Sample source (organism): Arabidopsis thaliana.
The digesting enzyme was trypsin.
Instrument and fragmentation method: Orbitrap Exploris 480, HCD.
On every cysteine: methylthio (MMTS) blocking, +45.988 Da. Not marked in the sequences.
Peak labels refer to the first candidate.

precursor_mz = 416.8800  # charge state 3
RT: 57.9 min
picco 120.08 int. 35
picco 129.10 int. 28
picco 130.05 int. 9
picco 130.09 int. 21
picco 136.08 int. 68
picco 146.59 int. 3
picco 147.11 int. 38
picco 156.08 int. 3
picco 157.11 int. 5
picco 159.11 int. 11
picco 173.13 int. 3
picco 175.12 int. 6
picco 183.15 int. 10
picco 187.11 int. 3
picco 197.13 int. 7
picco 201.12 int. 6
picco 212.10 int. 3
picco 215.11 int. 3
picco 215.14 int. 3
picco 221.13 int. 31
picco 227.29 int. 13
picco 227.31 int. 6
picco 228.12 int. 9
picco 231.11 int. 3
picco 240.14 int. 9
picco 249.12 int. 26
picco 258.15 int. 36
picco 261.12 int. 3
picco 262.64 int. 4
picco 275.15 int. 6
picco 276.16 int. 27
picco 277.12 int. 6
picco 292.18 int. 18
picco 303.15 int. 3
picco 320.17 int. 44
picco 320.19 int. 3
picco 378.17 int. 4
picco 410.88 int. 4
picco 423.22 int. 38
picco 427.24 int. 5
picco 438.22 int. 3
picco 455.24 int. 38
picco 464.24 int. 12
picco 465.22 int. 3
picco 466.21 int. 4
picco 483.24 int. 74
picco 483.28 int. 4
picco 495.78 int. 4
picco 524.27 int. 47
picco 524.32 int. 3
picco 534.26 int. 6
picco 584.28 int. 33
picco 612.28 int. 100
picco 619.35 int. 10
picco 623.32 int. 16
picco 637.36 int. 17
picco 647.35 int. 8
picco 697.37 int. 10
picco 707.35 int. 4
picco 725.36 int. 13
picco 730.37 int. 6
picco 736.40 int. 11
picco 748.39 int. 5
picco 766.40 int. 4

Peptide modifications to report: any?
No.

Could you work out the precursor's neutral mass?
Result 1247.618 Da; calc: (m/z − 1.00728) × 3.

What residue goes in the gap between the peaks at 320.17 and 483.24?
It works out to 163.07, which fits tyrosine (Y) (residue mass 163.06).

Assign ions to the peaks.
m/z 147.11: y1
m/z 276.16: y2
m/z 423.22: y3
m/z 524.27: y4
m/z 262.64: y4++
m/z 637.36: y5
m/z 766.40: y6
m/z 320.17: b2
m/z 483.24: b3
m/z 612.28: b4
m/z 725.36: b5
m/z 129.10: y1-H2O
m/z 130.09: y1-NH3
m/z 258.15: y2-H2O
m/z 619.35: y5-H2O
m/z 748.39: y6-H2O
m/z 303.15: b2-NH3
m/z 465.22: b3-H2O
m/z 466.21: b3-NH3
m/z 707.35: b5-H2O
m/z 292.18: a2
m/z 455.24: a3
m/z 584.28: a4
m/z 697.37: a5
m/z 410.88: parent-H2O+++
m/z 197.13: internal-LT-H2O
m/z 215.14: internal-LT
m/z 221.13: internal-TF-CO
m/z 231.11: internal-TF-H2O
m/z 249.12: internal-TF
m/z 277.12: internal-FE
m/z 378.17: internal-TFE
m/z 120.08: immonium F
m/z 136.08: immonium Y

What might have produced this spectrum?
RYYELTFEK, probability 99%

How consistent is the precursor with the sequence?
Calculated m/z: 416.8802; error: -0.4 ppm.

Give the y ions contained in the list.
y1, y2, y3, y4, y5 and y6.